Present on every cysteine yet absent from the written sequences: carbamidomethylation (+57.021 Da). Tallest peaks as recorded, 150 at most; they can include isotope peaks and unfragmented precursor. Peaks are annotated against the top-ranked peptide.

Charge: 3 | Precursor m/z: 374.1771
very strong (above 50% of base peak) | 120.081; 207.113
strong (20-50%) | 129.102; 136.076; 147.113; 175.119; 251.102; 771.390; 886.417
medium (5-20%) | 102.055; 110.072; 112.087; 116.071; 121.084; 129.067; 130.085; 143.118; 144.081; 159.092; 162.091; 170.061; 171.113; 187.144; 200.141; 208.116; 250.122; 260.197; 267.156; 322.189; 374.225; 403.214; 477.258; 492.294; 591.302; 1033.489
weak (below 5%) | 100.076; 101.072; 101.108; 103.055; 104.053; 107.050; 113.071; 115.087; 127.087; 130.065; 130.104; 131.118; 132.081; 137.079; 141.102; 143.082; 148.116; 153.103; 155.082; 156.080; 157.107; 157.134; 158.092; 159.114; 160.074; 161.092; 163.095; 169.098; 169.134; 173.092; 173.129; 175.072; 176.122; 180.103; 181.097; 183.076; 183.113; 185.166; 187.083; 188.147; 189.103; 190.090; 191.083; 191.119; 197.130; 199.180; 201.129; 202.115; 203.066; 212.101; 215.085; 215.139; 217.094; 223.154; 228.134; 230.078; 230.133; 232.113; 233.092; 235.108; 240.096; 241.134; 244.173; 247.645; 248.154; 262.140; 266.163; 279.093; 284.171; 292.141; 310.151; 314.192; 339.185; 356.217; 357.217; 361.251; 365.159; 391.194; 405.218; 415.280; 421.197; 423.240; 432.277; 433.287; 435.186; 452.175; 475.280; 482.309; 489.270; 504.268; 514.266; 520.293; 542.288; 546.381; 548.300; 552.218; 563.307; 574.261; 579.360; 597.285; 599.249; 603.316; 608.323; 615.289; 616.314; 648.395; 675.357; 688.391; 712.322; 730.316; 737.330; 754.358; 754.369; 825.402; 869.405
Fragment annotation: imm F 120.08 | a2 207.11 | y5 771.39 | y1 175.12 | y6 886.42 | imm Y 136.08 | y4-17 591.30 | imm R-17 112.09 | imm F 13C 121.08 | y7 1033.49 | y3-17 477.26 | a2 13C 208.12 | y1-17 158.09 | y4 608.32 | b2 235.11 | y2-17 314.19 | y5-17 754.36 | y1 13C 176.12 | imm Y 13C 137.08 | y3(2+) 247.65 | y1-18 157.11
Best hit: SFDYNYRR, firm, 99%
Modified residues: none
Chemical formula: C50H69N15O15
Monoisotopic mass: 1119.5098 Da
Precursor error: -0.3 ppm
Cleavages seen: 6 of 7
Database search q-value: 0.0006
Order not fixed by the main ion series: Y6-R7

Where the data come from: Sample source (organism): Rattus norvegicus. Sample conditions: material: primary hippocampal neurons, immunoprecipitate; time: 10 days in vitro. The protease here was trypsin. Tandem mass spectra were obtained on Q Exactive HF-X. Peaks come from MaxQuant's processed lists, in which most multiply charged fragments are given as 1+.